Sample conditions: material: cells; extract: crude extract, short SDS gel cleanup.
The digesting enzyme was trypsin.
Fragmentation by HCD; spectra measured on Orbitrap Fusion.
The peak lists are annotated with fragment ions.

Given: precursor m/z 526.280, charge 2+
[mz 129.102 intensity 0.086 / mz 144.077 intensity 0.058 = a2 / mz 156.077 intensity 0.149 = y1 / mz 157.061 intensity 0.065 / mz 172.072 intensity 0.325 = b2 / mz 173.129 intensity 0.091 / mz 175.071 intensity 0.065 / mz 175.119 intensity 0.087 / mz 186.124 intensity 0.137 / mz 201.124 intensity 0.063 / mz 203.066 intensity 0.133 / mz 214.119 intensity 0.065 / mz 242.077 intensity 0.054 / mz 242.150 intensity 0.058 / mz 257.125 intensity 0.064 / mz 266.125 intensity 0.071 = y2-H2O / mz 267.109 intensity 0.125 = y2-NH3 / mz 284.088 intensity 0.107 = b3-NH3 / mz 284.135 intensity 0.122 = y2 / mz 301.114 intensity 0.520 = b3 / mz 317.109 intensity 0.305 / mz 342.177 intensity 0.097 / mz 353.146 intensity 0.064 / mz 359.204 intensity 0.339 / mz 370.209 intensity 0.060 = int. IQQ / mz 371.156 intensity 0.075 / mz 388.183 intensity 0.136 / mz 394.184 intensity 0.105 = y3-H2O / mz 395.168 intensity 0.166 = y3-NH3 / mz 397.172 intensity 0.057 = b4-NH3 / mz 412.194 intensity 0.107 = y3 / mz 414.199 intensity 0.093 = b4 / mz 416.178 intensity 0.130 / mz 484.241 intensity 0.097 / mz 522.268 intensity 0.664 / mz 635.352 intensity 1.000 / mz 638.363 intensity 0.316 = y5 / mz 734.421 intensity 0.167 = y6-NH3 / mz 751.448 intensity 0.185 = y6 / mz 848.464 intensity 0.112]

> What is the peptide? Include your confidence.
1. NGEIIIQQH (firm)
Likely also present: SDNVLYPSR/2 at m/z 525.76, with y1 175.119, b2 203.066, b3 317.109, y3 359.204, b4 416.178, y4 522.268, y5 635.352, y7 848.464